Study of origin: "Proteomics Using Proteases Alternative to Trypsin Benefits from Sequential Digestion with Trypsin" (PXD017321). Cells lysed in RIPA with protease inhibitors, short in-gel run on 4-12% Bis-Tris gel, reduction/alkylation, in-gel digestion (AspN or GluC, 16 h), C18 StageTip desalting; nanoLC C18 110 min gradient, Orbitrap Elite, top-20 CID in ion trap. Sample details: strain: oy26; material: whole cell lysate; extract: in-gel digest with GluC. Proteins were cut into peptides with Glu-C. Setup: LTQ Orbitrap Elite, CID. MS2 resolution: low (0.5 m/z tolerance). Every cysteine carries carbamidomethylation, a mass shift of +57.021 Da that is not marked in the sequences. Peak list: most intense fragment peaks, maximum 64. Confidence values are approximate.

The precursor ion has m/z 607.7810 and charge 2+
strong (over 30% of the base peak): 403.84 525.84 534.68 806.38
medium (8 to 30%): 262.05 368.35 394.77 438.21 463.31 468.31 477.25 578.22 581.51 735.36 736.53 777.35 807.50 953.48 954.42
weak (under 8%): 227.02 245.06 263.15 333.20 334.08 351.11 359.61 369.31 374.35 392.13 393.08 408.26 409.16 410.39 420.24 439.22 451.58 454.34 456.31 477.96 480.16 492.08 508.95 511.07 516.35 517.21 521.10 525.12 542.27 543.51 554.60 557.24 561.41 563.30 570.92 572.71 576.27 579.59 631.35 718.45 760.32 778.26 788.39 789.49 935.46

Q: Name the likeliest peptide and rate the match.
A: RGHSPAEAFNE (secure)

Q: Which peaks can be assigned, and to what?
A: 262.05 y2 | 409.16 y3 | 480.16 y4 | 777.35 y7 | 351.11 b3 | 438.21 b4 | 735.36 b7 | 368.35 b7^2+ | 806.38 b8 | 403.84 b8^2+ | 953.48 b9 | 477.25 b9^2+ | 534.68 b10^2+ | 245.06 y2-17 | 392.13 y3-17 | 760.32 y7-17 | 333.20 b3-18 | 420.24 b4-18 | 517.21 b5-18 | 788.39 b8-18 | 935.46 b9-18 | 439.22 b4 isotope | 736.53 b7 isotope | 778.26 y7 isotope | 807.50 b8 isotope | 954.42 b9 isotope

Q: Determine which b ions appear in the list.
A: b3, b4, b7, b8, b9 and b10.

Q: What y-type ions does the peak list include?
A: y2, y3, y4 and y7.